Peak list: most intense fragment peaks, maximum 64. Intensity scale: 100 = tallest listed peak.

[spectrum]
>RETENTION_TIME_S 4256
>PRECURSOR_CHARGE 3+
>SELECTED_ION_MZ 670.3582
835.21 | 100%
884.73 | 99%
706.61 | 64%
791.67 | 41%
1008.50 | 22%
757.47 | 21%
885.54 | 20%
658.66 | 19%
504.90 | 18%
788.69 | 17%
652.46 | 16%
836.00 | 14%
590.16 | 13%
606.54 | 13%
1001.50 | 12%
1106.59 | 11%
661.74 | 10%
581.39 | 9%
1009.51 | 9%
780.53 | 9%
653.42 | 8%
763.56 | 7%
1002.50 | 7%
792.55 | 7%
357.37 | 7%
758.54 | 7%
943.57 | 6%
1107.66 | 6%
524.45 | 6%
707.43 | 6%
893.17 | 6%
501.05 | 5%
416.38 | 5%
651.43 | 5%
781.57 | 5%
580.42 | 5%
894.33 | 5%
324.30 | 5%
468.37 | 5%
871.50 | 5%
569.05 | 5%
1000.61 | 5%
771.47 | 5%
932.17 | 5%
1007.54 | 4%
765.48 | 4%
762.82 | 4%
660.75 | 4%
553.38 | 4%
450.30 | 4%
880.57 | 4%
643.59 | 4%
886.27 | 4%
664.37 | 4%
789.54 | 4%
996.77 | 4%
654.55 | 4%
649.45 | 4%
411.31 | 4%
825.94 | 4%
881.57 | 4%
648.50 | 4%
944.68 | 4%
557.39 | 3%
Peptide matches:
1) QIVSGIAEYYKPEDLVGK (99%)
Modifications: none | Formula: C92H145N21O29 | Matched intensity: 62% | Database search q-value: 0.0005 | From protein: Methionine--tRNA ligase (metG, Q181D9) | Location: 581-598 | Species: Clostridioides difficile | Precursor neutral mass: 2008.053 Da
Peak identities: 416.38 y4 | 757.47 y7 | 606.54 y10++ | 706.61 y12++ | 791.67 y14++ | 835.21 y15++ | 884.73 y16++ | 590.16 y16+++ | 661.74 y11-H2O++ | 580.42 b6-H2O | 581.39 b6-NH3 | 651.43 b7-H2O | 652.46 b7-NH3 | 780.53 b8-H2O | 1106.59 b10-H2O | 788.69 b14-H2O++ | 653.42 b7-NH3 isotope | 758.54 y7 isotope | 781.57 b8-H2O isotope | 1107.66 b10-H2O isotope

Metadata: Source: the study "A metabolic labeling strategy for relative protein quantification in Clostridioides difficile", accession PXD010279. organism=Clostridioides difficile 630. The sample: strain: 630Δerm; material: cells; extract: cytosolic protein fraction; medium: brain heart infusion (BHI) complex medium; time: late exponential phase; internal standard: 15N-labelled cells grown on 15N-CDCM. Protein cleavage by trypsin. Mass spectrometer: LTQ Orbitrap Velos. Fragmentation method: CID. Low-resolution MS/MS; allow 0.5 m/z on fragment masses.